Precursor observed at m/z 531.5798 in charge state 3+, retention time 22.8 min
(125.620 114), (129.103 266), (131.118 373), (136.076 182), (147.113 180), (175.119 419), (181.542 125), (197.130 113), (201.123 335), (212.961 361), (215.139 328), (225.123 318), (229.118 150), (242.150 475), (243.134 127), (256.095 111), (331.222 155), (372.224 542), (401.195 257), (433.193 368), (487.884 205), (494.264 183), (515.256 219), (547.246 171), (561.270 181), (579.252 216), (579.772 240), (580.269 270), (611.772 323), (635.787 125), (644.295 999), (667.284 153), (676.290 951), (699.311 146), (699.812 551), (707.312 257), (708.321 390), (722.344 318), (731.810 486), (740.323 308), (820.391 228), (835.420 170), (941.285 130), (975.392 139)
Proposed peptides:
  IQEELDEEM[Oxidation]ERR: almost certain
Calculated mass: 1591.7148 Da; From protein: Periplakin (PPL, F1N2K8); Protein positions: 1007-1018
Ion assignments: 644.295 y10-64^2 | 676.290 y10^2 | 731.810 y11-17^2 | 242.150 b2 | 175.119 y1 | 708.321 y11-64^2 | 433.193 y6^2 | 611.772 y9^2 | 225.123 b2-17 | 740.323 y11^2 | 580.269 y9-64^2 13C | 401.195 y6-64^2 | 579.772 y9-64^2 | 547.246 y8^2 | 331.222 y2 | 667.284 y10-18^2

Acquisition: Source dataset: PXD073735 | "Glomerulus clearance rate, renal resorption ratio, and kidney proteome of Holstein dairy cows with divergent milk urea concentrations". Sample from Bos taurus. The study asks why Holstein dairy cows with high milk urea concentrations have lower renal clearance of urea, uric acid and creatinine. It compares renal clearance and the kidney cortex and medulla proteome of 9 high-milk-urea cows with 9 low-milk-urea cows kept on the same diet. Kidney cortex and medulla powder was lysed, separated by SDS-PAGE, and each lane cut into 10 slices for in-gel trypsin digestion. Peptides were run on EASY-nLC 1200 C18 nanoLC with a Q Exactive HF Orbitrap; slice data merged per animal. Experimental condition: strain: German Holstein; material: kidney cortex and medulla; medium: total mixed ration, 15% crude protein. The digesting enzyme was trypsin. The peptides were measured on Q Exactive HF.